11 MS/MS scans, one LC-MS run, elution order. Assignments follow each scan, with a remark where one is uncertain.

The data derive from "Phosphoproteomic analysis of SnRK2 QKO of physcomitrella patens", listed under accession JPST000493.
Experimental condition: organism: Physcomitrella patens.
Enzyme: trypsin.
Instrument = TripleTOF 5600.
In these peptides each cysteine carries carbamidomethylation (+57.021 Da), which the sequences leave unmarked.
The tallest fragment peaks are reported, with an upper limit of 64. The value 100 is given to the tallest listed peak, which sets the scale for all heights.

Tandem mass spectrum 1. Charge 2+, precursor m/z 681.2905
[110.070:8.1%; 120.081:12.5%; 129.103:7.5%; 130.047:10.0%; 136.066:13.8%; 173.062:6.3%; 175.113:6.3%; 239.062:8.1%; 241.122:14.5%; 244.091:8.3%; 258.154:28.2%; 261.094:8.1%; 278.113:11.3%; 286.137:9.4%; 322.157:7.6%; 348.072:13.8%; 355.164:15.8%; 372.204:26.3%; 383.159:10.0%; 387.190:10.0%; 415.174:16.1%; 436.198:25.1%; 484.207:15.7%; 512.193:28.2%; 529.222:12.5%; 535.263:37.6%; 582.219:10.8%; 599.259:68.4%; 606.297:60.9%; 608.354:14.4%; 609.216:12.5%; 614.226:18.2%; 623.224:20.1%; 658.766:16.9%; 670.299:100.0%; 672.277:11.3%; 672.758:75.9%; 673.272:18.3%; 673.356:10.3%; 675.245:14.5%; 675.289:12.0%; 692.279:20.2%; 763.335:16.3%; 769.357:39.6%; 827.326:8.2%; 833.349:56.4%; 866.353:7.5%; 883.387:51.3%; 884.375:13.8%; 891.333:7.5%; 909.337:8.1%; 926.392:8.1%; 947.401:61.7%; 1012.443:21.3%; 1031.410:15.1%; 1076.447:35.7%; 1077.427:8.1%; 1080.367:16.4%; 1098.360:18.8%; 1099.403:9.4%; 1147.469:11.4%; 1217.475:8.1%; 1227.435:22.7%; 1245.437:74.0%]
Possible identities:
  N[Deamidated]GLENYAYNM[Oxidation]R | 98%
Mods: deamidation on N1 and oxidation on M10; Error: -3.9 ppm; Backbone bonds with an ion: 7 of 10; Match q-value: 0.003
Fragment ions: 258.15 is y(2)-CH4SO, 286.14 is b(3), 322.16 is y(2), 436.20 is y(3), 512.19 is b(5)-NH3, 529.22 is b(5), 535.26 is y(4)-CH4SO, 599.26 is y(4), 606.30 is y(5)-CH4SO, 670.30 is y(5), 672.28 is precursor-H2O++, 692.28 is b(6), 763.34 is b(7), 769.36 is y(6)-CH4SO, 833.35 is y(6), 926.39 is b(8), 947.40 is y(7), 1012.44 is y(8)-CH4SO, 1076.45 is y(8)

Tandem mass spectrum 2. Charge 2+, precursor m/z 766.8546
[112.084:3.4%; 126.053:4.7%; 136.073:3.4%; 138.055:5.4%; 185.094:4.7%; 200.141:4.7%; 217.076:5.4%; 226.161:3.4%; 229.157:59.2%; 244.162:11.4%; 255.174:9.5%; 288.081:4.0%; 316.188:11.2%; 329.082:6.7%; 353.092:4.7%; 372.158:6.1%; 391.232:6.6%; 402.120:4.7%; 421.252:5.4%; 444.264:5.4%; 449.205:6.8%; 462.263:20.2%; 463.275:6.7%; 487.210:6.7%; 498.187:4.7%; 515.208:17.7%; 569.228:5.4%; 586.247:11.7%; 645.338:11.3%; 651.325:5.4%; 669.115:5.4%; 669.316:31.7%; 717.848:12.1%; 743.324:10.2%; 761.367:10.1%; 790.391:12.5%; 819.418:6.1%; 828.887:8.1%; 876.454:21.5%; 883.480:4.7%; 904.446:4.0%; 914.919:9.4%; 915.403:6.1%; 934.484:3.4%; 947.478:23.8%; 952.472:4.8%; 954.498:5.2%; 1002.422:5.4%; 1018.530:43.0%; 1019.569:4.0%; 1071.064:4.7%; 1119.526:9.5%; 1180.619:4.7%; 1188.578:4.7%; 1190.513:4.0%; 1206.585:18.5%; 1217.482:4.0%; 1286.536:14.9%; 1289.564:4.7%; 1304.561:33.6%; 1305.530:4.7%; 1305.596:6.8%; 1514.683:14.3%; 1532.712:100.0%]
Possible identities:
  GQS[Phospho]PPPVTASGSASPL | 65%
Fragment ions: 229.16 is y(2), 316.19 is y(3), 353.09 is b(3), 645.34 is b(7)-H3PO4, 743.32 is b(7), 790.39 is y(9), 904.45 is b(10)-H3PO4, 915.40 is b(9), 1002.42 is b(10), 1119.53 is b(13)-H3PO4, 1180.62 is y(13), 1206.59 is b(14)-H3PO4, 1286.54 is b(14)-H2O, 1304.56 is b(14), 1532.71 is precursor

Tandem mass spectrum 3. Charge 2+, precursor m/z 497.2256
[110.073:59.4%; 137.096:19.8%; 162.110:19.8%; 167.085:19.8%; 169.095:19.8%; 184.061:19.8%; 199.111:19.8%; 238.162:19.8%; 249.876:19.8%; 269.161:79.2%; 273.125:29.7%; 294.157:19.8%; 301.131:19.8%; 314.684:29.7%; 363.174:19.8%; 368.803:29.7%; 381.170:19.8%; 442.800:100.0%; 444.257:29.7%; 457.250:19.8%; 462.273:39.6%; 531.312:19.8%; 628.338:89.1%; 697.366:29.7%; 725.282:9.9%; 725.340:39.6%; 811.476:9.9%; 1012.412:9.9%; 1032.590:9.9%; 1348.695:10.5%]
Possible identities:
  TPS[Phospho]PVYHL | 40%
Fragment ions: 110.07 is imm. H, 199.11 is b(2), 269.16 is y(2), 628.34 is y(5), 697.37 is y(6)-H3PO4, 725.28 is b(6)

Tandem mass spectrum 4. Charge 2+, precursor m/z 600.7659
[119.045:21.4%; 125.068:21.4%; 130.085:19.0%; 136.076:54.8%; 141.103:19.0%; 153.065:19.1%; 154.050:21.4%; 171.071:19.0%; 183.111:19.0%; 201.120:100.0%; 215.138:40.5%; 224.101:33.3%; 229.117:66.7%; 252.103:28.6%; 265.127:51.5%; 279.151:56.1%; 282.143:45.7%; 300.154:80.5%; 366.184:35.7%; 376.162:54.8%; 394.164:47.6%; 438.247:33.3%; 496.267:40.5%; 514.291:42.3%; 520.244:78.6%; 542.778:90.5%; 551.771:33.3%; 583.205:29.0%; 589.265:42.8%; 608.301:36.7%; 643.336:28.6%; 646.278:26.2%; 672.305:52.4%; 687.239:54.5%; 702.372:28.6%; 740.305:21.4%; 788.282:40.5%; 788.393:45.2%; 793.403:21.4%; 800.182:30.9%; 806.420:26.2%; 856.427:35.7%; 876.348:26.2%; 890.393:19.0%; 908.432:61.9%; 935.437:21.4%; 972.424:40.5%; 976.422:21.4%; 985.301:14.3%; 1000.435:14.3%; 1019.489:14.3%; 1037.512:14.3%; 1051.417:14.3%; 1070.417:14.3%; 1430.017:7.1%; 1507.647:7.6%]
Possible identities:
  EVALTS[Phospho]PGSM[Oxidation]L | 65%
  EVALTSPGS[Phospho]M[Oxidation]L | 15%
  EVALTS[Phospho]P[Oxidation]GSML | 10%
Too few site-determining ions to place the modification firmly.
Fragment ions for the first candidate: 201.12 is a(2), 215.14 is y(2)-CH4SO, 229.12 is b(2), 282.14 is b(3)-H2O, 300.15 is b(3), 496.27 is b(5)-H2O, 514.29 is b(5), 520.24 is y(5), 551.77 is precursor-H3PO4++, 589.27 is y(6)-H3PO4, 687.24 is y(6), 788.28 is y(7), 972.42 is y(9), 1051.42 is b(10)-H2O

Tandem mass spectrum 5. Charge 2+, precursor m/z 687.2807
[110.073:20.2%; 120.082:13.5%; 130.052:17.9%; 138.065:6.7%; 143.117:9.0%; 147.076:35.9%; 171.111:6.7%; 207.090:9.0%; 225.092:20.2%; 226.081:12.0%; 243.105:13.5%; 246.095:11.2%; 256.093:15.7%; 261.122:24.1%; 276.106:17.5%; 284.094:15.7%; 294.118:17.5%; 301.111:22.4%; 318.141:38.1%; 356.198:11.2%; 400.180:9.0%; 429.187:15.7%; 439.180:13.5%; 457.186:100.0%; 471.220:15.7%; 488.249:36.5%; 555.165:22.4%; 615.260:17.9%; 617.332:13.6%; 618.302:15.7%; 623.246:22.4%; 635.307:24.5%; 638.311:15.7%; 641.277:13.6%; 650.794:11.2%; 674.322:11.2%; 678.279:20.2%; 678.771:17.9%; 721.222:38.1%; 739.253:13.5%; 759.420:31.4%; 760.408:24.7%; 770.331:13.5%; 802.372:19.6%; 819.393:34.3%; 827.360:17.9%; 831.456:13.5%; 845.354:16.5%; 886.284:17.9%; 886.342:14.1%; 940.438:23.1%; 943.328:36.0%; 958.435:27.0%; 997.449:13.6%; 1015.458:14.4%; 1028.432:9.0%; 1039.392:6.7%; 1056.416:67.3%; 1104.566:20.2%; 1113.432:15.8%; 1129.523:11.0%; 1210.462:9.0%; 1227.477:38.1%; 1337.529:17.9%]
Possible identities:
  HSS[Phospho]YPSFGLGNQ | 65%
  HS[Phospho]SYPSFGLGNQ | 35%
Too few site-determining ions to place the modification firmly.
Fragment ions for the first candidate: 110.07 is imm. H, 120.08 is imm. F, 130.05 is y(1)-NH3, 143.12 is int. GL-CO, 147.08 is y(1), 171.11 is int. GL, 207.09 is b(2)-H2O, 261.12 is y(2), 294.12 is b(3)-H3PO4, 301.11 is y(3)-NH3, 318.14 is y(3), 457.19 is b(4)-H3PO4, 471.22 is y(5)-NH3, 488.25 is y(5), 555.17 is b(4), 635.31 is y(6), 641.28 is b(6)-H3PO4, 678.28 is precursor-H2O++, 678.77 is precursor-NH3++, 721.22 is b(6)-H2O, 739.25 is b(6), 802.37 is y(8)-NH3, 819.39 is y(8), 845.35 is b(8)-H3PO4, 943.33 is b(8), 958.44 is b(9)-H3PO4, 1015.46 is b(10)-H3PO4, 1056.42 is b(9), 1113.43 is b(10), 1129.52 is b(11)-H3PO4, 1210.46 is b(11)-NH3, 1227.48 is b(11)

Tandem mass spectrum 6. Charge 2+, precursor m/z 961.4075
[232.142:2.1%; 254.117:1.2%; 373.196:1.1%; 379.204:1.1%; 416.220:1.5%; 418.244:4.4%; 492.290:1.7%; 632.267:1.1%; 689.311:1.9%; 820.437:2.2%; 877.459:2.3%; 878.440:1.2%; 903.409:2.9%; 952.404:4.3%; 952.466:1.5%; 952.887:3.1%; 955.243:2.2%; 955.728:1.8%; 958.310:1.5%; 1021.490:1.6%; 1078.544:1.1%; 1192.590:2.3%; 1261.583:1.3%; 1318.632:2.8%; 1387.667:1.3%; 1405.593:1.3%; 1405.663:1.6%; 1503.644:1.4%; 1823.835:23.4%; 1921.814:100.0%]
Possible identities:
  PSSFSGS[Phospho]GGGGSGPSGSLFGR | 85%
  PSSFS[Phospho]GSGGGGSGPSGSLFGR | 10%
Too few site-determining ions to place the modification firmly.
Mods: phosphorylation on S7; Error: +0.1 ppm; Backbone bonds with an ion: 9 of 20; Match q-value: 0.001
Fragment ions for the first candidate: 232.14 is y(2), 254.12 is b(3)-H2O, 379.20 is y(3), 492.29 is y(4), 632.27 is b(7)-H3PO4, 820.44 is y(8), 877.46 is y(9), 952.40 is precursor-H2O++, 952.89 is precursor-NH3++, 1021.49 is y(11), 1078.54 is y(12), 1192.59 is y(14), 1261.58 is y(15)-H3PO4, 1318.63 is y(16)-H3PO4, 1405.66 is y(17)-H3PO4, 1503.64 is y(17), 1921.81 is precursor

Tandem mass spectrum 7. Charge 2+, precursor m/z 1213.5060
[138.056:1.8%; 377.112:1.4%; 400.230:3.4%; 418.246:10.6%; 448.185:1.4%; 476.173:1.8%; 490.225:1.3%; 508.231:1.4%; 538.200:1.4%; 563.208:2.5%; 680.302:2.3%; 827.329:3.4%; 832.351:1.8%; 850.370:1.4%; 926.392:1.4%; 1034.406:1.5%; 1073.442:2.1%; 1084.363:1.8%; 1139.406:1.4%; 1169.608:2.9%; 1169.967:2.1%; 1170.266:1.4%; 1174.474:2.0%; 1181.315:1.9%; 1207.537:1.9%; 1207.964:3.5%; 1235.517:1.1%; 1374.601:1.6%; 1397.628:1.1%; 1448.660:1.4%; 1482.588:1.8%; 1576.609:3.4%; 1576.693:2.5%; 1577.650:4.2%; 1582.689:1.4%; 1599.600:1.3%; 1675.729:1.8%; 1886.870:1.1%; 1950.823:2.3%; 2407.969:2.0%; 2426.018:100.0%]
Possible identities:
  CTDVSSTVDSSLTM[Oxidation]VMGDDM[Dioxidation]VK | 20%
  CTDVSSTVDSSLTM[Oxidation]VM[Dioxidation]GDDMVK | 15%
Too few site-determining ions to place the modification firmly.
Fragment ions for the first candidate: 377.11 is b(3), 448.19 is a(4), 476.17 is b(4), 563.21 is b(5), 827.33 is y(7), 832.35 is b(8)-H2O, 850.37 is b(8), 926.39 is y(8), 1034.41 is b(10)-H2O, 1073.44 is y(9), 1174.47 is y(10), 1374.60 is y(12), 1397.63 is y(13)-CH4SO, 1482.59 is b(14)-H2O, 1675.73 is y(15), 1950.82 is y(18), 2426.02 is precursor

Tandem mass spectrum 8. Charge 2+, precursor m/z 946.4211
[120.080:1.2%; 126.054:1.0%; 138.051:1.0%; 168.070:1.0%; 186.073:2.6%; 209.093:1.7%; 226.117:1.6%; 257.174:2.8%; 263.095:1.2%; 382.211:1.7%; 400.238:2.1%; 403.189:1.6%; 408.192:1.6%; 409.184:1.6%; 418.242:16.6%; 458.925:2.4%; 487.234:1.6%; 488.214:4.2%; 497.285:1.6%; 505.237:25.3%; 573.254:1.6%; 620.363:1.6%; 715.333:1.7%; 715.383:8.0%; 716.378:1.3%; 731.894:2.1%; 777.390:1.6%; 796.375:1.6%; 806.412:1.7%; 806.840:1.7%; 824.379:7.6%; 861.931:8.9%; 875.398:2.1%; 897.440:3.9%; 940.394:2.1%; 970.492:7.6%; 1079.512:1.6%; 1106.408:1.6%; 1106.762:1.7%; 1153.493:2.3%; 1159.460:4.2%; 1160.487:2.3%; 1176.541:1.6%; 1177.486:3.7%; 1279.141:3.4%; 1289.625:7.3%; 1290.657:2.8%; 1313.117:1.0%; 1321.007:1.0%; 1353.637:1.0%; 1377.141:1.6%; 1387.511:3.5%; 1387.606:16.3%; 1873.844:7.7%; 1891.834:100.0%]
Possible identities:
  FS[Phospho]PHTNSAPSAPLPQGGF | 40%
  FSPHTNS[Phospho]APSAPLPQGGF | 40%
  FSPHT[Phospho]NSAPSAPLPQGGF | 10%
Too few site-determining ions to place the modification firmly.
Fragment ions for the first candidate: 120.08 is imm. F, 408.19 is y(4), 488.21 is y(5)-NH3, 505.24 is y(5), 715.38 is y(7), 824.38 is b(8)-H3PO4, 897.44 is precursor-H3PO4++, 970.49 is y(10), 1106.41 is b(10), 1159.46 is b(11)-H2O, 1176.54 is b(12)-H3PO4, 1177.49 is b(11), 1289.63 is b(13)-H3PO4, 1387.61 is b(13), 1891.83 is precursor

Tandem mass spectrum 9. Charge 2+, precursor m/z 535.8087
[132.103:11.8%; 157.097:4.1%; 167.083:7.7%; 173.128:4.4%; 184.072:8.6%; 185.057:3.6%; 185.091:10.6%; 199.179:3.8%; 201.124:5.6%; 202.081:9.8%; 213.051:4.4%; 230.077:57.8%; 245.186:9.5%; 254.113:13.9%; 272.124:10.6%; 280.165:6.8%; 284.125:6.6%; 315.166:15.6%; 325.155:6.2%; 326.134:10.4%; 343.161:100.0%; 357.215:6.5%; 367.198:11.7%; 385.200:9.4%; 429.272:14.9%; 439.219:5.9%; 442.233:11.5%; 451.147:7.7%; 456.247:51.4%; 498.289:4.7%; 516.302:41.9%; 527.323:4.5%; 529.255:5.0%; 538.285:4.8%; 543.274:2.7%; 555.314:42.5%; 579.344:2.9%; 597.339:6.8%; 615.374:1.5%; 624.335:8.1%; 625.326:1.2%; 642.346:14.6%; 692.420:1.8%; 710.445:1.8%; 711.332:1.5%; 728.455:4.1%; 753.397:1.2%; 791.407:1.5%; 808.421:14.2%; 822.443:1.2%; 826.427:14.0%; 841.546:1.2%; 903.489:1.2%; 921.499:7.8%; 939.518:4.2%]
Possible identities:
  NDIIVSPSIL | 99%
Mods: none; Error: +0.9 ppm; Backbone bonds with an ion: 7 of 9; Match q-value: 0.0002; Specificity: one end was not made by the enzyme
Fragment ions: 132.10 is y(1), 157.10 is int. SP-CO, 167.08 is int. SP-H2O, 173.13 is int. SI-CO, 185.09 is int. SP, 201.12 is int. SI, 202.08 is a(2), 213.05 is b(2)-NH3, 230.08 is b(2), 245.19 is y(2), 254.11 is int. SPS-H2O, 272.12 is int. SPS, 315.17 is a(3), 325.16 is b(3)-H2O, 326.13 is b(3)-NH3, 343.16 is b(3), 429.27 is y(4), 439.22 is b(4)-NH3, 456.25 is b(4), 498.29 is y(5)-H2O, 516.30 is y(5), 527.32 is a(5), 538.29 is b(5)-NH3, 555.31 is b(5), 615.37 is y(6), 624.34 is b(6)-H2O, 625.33 is b(6)-NH3, 642.35 is b(6), 710.45 is y(7)-H2O, 728.46 is y(7), 808.42 is b(8)-H2O, 826.43 is b(8), 841.55 is y(8), 921.50 is b(9)-H2O, 939.52 is b(9)

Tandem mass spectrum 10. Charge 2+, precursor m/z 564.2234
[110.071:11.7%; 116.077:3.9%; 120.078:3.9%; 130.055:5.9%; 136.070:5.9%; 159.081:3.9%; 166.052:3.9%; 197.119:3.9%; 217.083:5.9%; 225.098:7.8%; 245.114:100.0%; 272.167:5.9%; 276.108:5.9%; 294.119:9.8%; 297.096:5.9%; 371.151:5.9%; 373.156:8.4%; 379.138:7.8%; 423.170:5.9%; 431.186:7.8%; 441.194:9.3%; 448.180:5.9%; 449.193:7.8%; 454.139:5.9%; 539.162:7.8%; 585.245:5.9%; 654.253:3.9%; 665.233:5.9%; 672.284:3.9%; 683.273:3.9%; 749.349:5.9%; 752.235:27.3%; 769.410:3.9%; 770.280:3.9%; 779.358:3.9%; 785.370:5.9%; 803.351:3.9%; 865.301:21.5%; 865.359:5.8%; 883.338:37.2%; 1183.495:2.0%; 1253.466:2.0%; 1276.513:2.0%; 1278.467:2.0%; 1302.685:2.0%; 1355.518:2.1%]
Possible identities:
  SHS[Phospho]FSGSIPE | 90%
Mods: phosphorylation on S3; Error: -0.9 ppm; Backbone bonds with an ion: 3 of 9; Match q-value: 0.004; Specificity: one end was not made by the enzyme
Fragment ions: 110.07 is imm. H, 120.08 is imm. F, 225.10 is b(2), 245.11 is y(2), 294.12 is b(3)-H3PO4, 441.19 is b(4)-H3PO4, 539.16 is b(4), 585.25 is b(6)-H3PO4, 672.28 is b(7)-H3PO4, 752.24 is b(7)-H2O, 785.37 is b(8)-H3PO4, 883.34 is b(8)

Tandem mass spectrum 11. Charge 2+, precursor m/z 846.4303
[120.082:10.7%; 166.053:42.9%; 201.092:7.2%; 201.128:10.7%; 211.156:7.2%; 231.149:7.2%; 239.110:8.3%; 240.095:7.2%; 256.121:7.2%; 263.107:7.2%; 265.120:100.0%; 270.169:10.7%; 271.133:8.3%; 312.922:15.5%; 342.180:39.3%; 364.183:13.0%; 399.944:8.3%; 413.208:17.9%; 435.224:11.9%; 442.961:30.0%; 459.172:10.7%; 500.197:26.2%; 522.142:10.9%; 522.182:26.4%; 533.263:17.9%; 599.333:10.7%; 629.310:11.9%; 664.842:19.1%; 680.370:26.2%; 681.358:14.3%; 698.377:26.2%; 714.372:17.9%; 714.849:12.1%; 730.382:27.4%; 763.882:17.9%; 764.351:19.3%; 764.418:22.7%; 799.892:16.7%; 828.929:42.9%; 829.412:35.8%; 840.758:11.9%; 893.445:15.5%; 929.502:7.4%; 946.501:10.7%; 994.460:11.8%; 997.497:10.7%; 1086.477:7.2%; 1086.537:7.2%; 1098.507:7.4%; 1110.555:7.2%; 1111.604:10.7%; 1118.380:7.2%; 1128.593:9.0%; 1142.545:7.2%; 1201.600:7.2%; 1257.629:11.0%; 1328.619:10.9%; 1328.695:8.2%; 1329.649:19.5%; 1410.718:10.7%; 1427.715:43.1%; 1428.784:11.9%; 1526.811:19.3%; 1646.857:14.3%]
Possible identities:
  VNQIGSVTESIEAVVM[Oxidation] | 99%
Mods: oxidation on M16; Error: +0.8 ppm; Backbone bonds with an ion: 8 of 15; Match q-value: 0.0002; Specificity: one end was not made by the enzyme
Fragment ions: 166.05 is y(1), 265.12 is y(2), 342.18 is b(3), 364.18 is y(3), 435.22 is y(4), 680.37 is b(7)-H2O, 681.36 is b(7)-NH3, 698.38 is b(7), 893.45 is y(8), 994.46 is y(9), 997.50 is b(10)-H2O, 1128.59 is b(11), 1257.63 is b(12), 1328.70 is b(13), 1410.72 is b(14)-NH3, 1427.72 is b(14), 1526.81 is b(15)